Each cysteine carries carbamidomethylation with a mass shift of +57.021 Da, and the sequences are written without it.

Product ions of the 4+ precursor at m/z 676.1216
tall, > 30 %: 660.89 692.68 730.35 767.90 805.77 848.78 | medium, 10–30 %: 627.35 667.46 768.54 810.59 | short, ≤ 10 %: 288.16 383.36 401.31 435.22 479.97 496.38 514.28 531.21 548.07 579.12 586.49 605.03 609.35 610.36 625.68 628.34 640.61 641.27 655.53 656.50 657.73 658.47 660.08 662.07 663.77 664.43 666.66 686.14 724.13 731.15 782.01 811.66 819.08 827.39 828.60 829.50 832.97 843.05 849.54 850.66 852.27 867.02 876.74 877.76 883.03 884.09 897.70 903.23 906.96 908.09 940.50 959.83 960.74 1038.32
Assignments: 586.49 y5, 782.01 y13++, 810.59 y14++, 867.02 y15++, 692.68 y19+++, 730.35 y20+++, 767.90 y21+++, 805.77 y22+++, 848.78 y23+++, 288.16 b3, 401.31 b4, 514.28 b5, 627.35 b6, 667.46 y18-H2O+++ or b7-NH3, 628.34 b6 iso1
Sequence: GTELLLGVDALGLNVYDKEDKLTPK (prob. 99%)
Mods: none
Mass error: -0.5 ppm
Explained intensity: 67%
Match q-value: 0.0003

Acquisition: The sample material stems from Magallana gigas. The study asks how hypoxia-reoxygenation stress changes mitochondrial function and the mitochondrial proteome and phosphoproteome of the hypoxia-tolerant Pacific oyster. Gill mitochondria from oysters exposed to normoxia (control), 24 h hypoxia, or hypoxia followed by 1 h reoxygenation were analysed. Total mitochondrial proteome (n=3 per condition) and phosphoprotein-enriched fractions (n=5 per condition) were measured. The sample: material: gill mitochondria; extract: phosphoprotein-enriched mitochondrial proteins. The enzyme used for digestion was trypsin. Expect fragment mass errors of up to 0.5 m/z.